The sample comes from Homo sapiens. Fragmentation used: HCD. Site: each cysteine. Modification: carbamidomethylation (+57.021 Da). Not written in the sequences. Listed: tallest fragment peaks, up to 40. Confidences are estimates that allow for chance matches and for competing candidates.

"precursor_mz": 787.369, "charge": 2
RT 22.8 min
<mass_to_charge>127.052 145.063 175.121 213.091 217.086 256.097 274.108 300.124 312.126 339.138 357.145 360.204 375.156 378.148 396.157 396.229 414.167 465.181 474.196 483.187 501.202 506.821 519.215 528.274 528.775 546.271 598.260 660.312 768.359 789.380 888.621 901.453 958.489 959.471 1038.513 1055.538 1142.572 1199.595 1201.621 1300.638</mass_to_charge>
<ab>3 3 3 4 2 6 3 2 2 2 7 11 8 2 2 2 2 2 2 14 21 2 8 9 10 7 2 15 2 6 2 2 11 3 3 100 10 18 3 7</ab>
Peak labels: 175.12 [y1 +R]; 360.20 [y3 +GQ]; 546.27 [y5 +GE]; 660.31 [y6 +N]; 901.45 [y8 +LQ]; 958.49 [y9 +G]; 1055.54 [y10 +P]; 528.27 [y10(2+)]; 1142.57 [y11 +S]; 1199.60 [y12 +G]; 1300.64 [y13 +T]; 145.06 [b2 +GS]; 274.11 [b3 +E]; 375.16 [b4 +T]; 519.22 [b6 +GS]; 1038.51 [y10-NH3]; 127.05 [b2-H2O]; 256.10 [b3-H2O]; 357.15 [b4-H2O]; 414.17 [b5-H2O]; 501.20 [b6-H2O]; 598.26 [b7-H2O]; 768.36 [b9-H2O]; 217.09 [int(SE)]; 396.23 [int(PGLQ)]; 528.78 [y10(2+) isotope]
Putative peptide: GSETGSPGLQNGEGQR
Confidence in the match: very strong, 99%
Mods: none | Theoretical neutral mass: 1572.7128 Da | Matched intensity: 85% | Bond coverage: 11 of 15 | Protein: Dematin (DMTN, Q08495) | Position in protein: 310-325 | Protein's organism: Homo sapiens | Neutral mass: 1572.723 Da